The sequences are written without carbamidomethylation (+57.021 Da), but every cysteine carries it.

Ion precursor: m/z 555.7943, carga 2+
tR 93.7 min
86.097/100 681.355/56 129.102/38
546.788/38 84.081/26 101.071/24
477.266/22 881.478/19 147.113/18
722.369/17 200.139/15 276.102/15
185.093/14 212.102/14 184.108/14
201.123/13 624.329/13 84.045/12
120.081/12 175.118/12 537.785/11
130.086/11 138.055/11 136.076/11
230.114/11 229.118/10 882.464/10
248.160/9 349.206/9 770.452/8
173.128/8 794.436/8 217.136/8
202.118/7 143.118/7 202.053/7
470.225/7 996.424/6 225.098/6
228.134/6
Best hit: QTSLGFGATTK, 99%
Mods: none; Chemical formula: C48H79N13O17; Calculated mass: 1109.5717 Da; Explained intensity: 72%; Cleavages seen: 8 of 10; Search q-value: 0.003; Cleavage: one end was not made by the enzyme
What each peak is:
- y1 +K, 147.113
- y2 +T, 248.160
- y3 +T, 349.206
- y5 +GA, 477.266
- y6 +F, 624.329
- y7 +G, 681.355
- y8 +L, 794.436
- y9 +S, 881.478
- b2 +QT, 230.114
- y1-H2O, 129.102
- y1-NH3, 130.086
- b2-H2O, 212.102
- b5-NH3, 470.225
- a1, 101.071
- a2, 202.118
- parent-H2O²⁺, 546.788
- int(SL-CO), 173.128
- int(SL), 201.123
- immonium Q-NH3, 84.045
- immonium K-NH3, 84.081
- immonium L/I, 86.097
- immonium F, 120.081

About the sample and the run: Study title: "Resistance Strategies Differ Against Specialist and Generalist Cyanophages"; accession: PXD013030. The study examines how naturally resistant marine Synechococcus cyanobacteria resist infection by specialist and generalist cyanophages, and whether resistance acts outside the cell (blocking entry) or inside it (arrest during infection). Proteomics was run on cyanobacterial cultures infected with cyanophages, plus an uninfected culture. The sample: organism: Synechococcus; treatment: cyanophage infection. Digestion enzyme: trypsin. Spectra were recorded on Q Exactive using HCD fragmentation.